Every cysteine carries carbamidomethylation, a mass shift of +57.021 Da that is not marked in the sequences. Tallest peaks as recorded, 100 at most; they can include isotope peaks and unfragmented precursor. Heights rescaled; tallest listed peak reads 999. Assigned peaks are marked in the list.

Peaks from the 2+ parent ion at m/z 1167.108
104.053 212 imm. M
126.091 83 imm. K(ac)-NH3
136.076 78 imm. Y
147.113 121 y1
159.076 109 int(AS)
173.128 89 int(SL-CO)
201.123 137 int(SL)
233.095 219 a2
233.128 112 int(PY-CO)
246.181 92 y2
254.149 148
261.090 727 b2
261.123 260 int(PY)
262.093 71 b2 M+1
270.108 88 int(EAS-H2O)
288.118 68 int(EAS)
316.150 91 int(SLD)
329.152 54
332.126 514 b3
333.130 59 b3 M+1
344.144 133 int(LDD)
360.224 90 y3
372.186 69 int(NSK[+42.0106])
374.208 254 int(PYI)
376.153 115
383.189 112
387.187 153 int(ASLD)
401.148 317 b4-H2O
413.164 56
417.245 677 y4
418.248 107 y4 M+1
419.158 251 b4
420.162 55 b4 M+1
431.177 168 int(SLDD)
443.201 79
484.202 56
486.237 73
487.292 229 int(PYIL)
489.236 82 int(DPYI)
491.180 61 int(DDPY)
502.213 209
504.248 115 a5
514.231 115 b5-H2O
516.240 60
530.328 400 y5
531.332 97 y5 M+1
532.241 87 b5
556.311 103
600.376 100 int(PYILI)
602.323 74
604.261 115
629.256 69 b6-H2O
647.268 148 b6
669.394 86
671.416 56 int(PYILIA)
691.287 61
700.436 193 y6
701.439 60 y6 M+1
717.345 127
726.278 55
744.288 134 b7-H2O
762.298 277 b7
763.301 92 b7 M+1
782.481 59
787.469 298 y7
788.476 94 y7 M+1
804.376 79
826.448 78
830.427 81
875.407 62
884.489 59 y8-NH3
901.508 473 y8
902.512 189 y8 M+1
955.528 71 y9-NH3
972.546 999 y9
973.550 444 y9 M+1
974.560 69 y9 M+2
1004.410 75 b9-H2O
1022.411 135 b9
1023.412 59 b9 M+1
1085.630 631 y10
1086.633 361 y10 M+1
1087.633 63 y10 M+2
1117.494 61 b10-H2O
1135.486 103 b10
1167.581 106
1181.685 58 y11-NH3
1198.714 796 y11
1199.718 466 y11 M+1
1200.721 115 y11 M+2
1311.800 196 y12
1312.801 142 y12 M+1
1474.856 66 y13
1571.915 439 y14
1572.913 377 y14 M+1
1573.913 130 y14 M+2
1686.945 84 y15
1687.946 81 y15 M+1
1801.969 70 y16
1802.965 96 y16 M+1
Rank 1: MEASLDDPYILIANSK[+42.0106]IGNVK
Probability correct: 99%
PTMs: acetylation on K16
Calculated monoisotopic mass: 2332.1984 Da
Backbone bonds with an ion: 19 of 20
Protein: Chaperonin GroEL 2 (groEL2, Q9KXU5)
Protein positions: 209-229
Protein's organism: Streptomyces coelicolor

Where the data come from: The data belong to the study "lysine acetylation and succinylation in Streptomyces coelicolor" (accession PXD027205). Source organism: Streptomyces coelicolor. Experimental condition: strain: M145; material: mycelium cells; medium: TSB with 50 mM glucose; time: log phase, 2 days. Peptides were produced with trypsin as the protease. Fragmentation was carried out by HCD, with Q Exactive HF-X as the instrument.